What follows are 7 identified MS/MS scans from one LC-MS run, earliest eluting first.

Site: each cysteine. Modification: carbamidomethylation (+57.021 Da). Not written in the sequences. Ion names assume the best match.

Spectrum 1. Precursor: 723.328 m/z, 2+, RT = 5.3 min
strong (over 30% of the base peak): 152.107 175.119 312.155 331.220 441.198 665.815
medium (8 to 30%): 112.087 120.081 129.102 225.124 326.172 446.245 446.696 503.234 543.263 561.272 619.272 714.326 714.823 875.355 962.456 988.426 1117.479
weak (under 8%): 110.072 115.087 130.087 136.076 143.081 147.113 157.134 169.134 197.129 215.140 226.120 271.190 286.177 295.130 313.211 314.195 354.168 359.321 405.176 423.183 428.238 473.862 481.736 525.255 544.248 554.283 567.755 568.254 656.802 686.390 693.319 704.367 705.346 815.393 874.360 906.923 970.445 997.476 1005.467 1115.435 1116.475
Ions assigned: 175.119 (y1); 331.220 (y2); 446.245 (y3); 561.272 (y4); 446.696 (y7^2+); 1005.467 (y8); 503.234 (y8^2+); 567.755 (y9^2+); 665.815 (y10^2+); 312.155 (b2); 441.198 (b3); 554.283 (b4); 1115.435 (b9); 313.211 (y2-H2O); 314.195 (y2-NH3); 428.238 (y3-H2O); 543.263 (y4-H2O); 544.248 (y4-NH3); 874.360 (y7-H2O); 875.355 (y7-NH3); 988.426 (y8-NH3); 1117.479 (y9-NH3); 656.802 (y10-H2O^2+); 295.130 (b2-NH3); 423.183 (b3-H2O); 714.326 (parent-H2O^2+); 714.823 (parent-NH3^2+); 326.172 (int K[Crotonyl]E); 112.087 (R-NH3 immonium); 568.254 (y9^2+ iso1)
Possible sequences: {"DK[Crotonyl]EISEDDDRR": "99%"}
Share of listed intensity explained: 65% | Bond coverage: 8 of 10 | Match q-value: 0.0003 | Precursor neutral mass: 1444.641 Da | Residues whose order the peaks leave open: S5-D7

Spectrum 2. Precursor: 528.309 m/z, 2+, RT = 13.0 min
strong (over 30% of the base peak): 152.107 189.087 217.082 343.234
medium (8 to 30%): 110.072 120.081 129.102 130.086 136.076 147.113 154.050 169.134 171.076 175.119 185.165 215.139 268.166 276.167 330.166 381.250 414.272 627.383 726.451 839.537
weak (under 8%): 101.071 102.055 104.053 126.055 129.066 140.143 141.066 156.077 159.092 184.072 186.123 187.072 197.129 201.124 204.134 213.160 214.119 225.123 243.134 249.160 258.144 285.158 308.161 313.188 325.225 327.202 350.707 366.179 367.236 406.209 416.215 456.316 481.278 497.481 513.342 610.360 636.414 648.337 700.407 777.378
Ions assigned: 147.113 (y1); 343.234 (y2); 414.272 (y3); 513.342 (y4); 627.383 (y5); 726.451 (y6); 839.537 (y7); 217.082 (b2); 330.166 (b3); 129.102 (y1-H2O); 130.086 (y1-NH3); 325.225 (y2-H2O); 610.360 (y5-NH3); 189.087 (a2); 185.165 (int LV-CO); 186.123 (int VN-CO); 213.160 (int LV); 214.119 (int VN); 215.139 (int EL-CO); 225.123 (int EL-H2O); 243.134 (int EL); 268.166 (int AK[Crotonyl]); 285.158 (int NVA); 313.188 (int VNV); 327.202 (int LVN); 367.236 (int VAK[Crotonyl]); 481.278 (int NVAK[Crotonyl]); 102.055 (E immonium)
Possible sequences: {"SELVNVAK[Crotonyl]K": "99%"}
Share of listed intensity explained: 56% | Bond coverage: 7 of 8 | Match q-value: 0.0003 | Precursor neutral mass: 1054.603 Da | Residues whose order the peaks leave open: S1-E2

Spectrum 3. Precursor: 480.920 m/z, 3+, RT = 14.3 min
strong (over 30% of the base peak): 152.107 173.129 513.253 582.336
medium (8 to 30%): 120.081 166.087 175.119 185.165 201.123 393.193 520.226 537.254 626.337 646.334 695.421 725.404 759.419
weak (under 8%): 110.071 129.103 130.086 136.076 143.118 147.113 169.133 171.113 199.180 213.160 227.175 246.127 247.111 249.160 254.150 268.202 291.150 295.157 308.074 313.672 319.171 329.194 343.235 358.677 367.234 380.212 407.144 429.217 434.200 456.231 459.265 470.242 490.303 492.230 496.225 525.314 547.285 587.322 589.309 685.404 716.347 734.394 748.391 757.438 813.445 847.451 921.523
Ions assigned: 175.119 (y1); 456.231 (y4); 513.253 (y5); 626.337 (y6); 313.672 (y6^2+); 725.404 (y7); 921.523 (y8); 247.111 (b2); 407.144 (b3); 520.226 (b4); 716.347 (b5); 358.677 (b5^2+); 496.225 (y5-NH3); 589.309 (y10-NH3^2+); 492.230 (a4); 470.242 (int CIK[Crotonyl]); 110.071 (H immonium)
Possible sequences: {"VM[Oxidation]CIK[Crotonyl]VLGGSHR": "99%"}
Share of listed intensity explained: 25% | Bond coverage: 8 of 11 | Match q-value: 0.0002 | Precursor neutral mass: 1439.738 Da | Residues whose order the peaks leave open: V1-M2, G9-H11

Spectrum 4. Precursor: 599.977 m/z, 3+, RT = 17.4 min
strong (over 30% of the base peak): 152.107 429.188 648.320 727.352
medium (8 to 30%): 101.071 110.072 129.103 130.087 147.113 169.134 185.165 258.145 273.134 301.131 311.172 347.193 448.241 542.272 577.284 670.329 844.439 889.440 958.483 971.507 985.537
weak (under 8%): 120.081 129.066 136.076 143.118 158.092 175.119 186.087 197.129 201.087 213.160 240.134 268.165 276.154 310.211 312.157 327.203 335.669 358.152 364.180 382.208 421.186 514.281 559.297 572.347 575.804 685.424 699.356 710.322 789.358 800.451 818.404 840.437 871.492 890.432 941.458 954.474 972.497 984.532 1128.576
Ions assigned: 147.113 (y1); 276.154 (y2); 347.193 (y3); 448.241 (y4); 577.284 (y5); 648.320 (y6); 844.439 (y7); 958.483 (y8); 301.131 (b2); 358.152 (b3); 429.188 (b4); 542.272 (b5); 670.329 (b6); 335.669 (b6^2+); 727.352 (b7); 364.180 (b7^2+); 840.437 (b8); 954.474 (b9); 575.804 (b10^2+); 129.103 (y1-H2O); 130.087 (y1-NH3); 258.145 (y2-H2O); 941.458 (y8-NH3); 710.322 (b7-NH3); 273.134 (a2); 514.281 (a5); 699.356 (a7); 129.066 (int GA); 158.092 (int QG-CO); 186.087 (int QG); 201.087 (int AE); 268.165 (int K[Crotonyl]A); 311.172 (int NK[Crotonyl]); 382.208 (int NK[Crotonyl]A); 101.071 (Q immonium); 110.072 (H immonium); 136.076 (Y immonium)
Possible sequences: {"HYGALQGLNK[Crotonyl]AETAEK": "99%"}
Share of listed intensity explained: 61% | Bond coverage: 14 of 15 | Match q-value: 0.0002 | Precursor neutral mass: 1796.909 Da | Residues whose order the peaks leave open: H1-Y2

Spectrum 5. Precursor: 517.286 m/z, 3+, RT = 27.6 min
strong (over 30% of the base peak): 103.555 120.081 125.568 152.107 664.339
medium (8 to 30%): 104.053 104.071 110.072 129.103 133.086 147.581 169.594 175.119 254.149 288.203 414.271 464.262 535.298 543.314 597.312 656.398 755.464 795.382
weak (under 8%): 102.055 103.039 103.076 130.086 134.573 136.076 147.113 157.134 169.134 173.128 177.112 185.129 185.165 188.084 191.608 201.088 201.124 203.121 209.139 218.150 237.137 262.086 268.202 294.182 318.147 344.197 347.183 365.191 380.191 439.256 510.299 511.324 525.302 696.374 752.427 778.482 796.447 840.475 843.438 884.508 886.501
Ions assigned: 147.113 (y1); 218.150 (y2); 414.271 (y3); 543.314 (y4); 656.398 (y5); 755.464 (y6); 886.501 (y7); 237.137 (b2); 365.191 (b3); 464.262 (b4); 535.298 (b5); 664.339 (b6); 795.382 (b7); 129.103 (y1-H2O); 130.086 (y1-NH3); 201.124 (y2-NH3); 525.302 (y4-H2O); 347.183 (b3-H2O); 209.139 (a2); 439.256 (int IEK[Crotonyl]); 102.055 (E immonium); 104.053 (M immonium); 110.072 (H immonium)
Possible sequences: {"HVQVAEMVIEK[Crotonyl]AK": "99%"}
Share of listed intensity explained: 36% | Bond coverage: 11 of 12 | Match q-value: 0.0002 | Precursor neutral mass: 1548.836 Da | Residues whose order the peaks leave open: H1-V2

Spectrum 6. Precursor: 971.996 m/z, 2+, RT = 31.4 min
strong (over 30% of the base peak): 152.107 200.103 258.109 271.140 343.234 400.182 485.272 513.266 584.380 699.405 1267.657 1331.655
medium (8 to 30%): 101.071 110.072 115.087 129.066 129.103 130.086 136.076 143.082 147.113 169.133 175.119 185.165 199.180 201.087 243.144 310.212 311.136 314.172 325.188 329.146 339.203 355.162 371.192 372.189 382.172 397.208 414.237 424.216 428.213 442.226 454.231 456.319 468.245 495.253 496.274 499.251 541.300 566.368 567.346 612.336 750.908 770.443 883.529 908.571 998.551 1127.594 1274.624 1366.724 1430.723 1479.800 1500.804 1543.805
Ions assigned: 147.113 (y1); 343.234 (y2); 456.319 (y3); 584.380 (y4); 699.405 (y5); 770.443 (y6); 883.529 (y7); 998.551 (y8); 1127.594 (y9); 1274.624 (y10); 1331.655 (y11); 1430.723 (y12); 1543.805 (y13); 143.082 (b2); 200.103 (b3); 271.140 (b4); 400.182 (b5); 513.266 (b6); 612.336 (b7); 129.103 (y1-H2O); 130.086 (y1-NH3); 566.368 (y4-H2O); 567.346 (y4-NH3); 1267.657 (y11-CH4SO); 1366.724 (y12-CH4SO); 1479.800 (y13-CH4SO); 382.172 (b5-H2O); 495.253 (b6-H2O); 115.087 (a2); 243.144 (a4); 372.189 (a5); 485.272 (a6); 129.066 (int AG); 201.087 (int AE); 258.109 (int GAE); 310.212 (int IK[Crotonyl]); 314.172 (int AEL); 329.146 (int AGAE); 371.192 (int GAEL); 428.213 (int LADQ); 101.071 (Q immonium)
Possible sequences: {"AAGAELVGM[Oxidation]EDLADQIK[Crotonyl]K": "99%"}
Share of listed intensity explained: 74% | Bond coverage: 16 of 17 | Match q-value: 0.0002 | Precursor neutral mass: 1941.977 Da | Residues whose order the peaks leave open: none

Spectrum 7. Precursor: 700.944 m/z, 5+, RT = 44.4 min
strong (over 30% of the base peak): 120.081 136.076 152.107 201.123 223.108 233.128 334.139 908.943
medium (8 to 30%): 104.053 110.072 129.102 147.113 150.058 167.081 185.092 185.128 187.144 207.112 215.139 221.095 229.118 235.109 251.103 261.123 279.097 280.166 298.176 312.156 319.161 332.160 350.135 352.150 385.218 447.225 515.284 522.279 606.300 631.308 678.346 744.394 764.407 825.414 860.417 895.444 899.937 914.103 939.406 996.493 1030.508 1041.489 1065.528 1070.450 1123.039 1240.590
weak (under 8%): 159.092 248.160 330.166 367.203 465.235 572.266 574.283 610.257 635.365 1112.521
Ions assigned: 147.113 (y1); 248.160 (y2); 385.218 (y3); 522.279 (y4); 635.365 (y5); 764.407 (y6); 895.444 (y7); 996.493 (y8); 860.417 (y13^2+); 908.943 (y14^2+); 606.300 (y14^3+); 1065.528 (y17^2+); 1123.039 (y18^2+); 251.103 (b2); 352.150 (b3); 465.235 (b4); 129.102 (y1-H2O); 899.937 (y14-H2O^2+); 334.139 (b3-H2O); 447.225 (b4-H2O); 631.308 (b6-H2O); 744.394 (b7-H2O); 223.108 (a2); 167.081 (int PS-H2O); 185.092 (int PS); 185.128 (int AL); 187.144 (int TL-CO); 201.123 (int SL); 207.112 (int YA-CO); 215.139 (int TL); 233.128 (int PY-CO); 235.109 (int YA); 261.123 (int PY); 279.097 (int YD); 280.166 (int LPS-H2O); 298.176 (int LPS); 312.156 (int DK[Crotonyl]); 332.160 (int PYA); 350.135 (int AYD); 104.053 (M immonium); 110.072 (H immonium); 120.081 (F immonium); 136.076 (Y immonium)
Possible sequences: {"SYTLPSLPYAYDALEPHFDK[Crotonyl]QTMEIHHTK": "99%"}
Share of listed intensity explained: 75% | Bond coverage: 15 of 28 | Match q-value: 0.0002 | Precursor neutral mass: 3499.684 Da | Residues whose order the peaks leave open: S1-Y2, P5-Y11, A13-E15, H17-Q21

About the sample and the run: Organism(s): Escherichia coli. Whole-cell protein digested with trypsin; crotonyl-lysine peptides enriched with anti-crotonyl resin; nanoLC on a 15 cm C18 column with a 40 min gradient; NSI Q Exactive Plus MS/MS. The sample: material: whole-cell protein; genotype: wild type; extract: crotonyl-lysine peptide enrichment. The proteins underwent trypsin digestion. MS/MS fragmentation: HCD.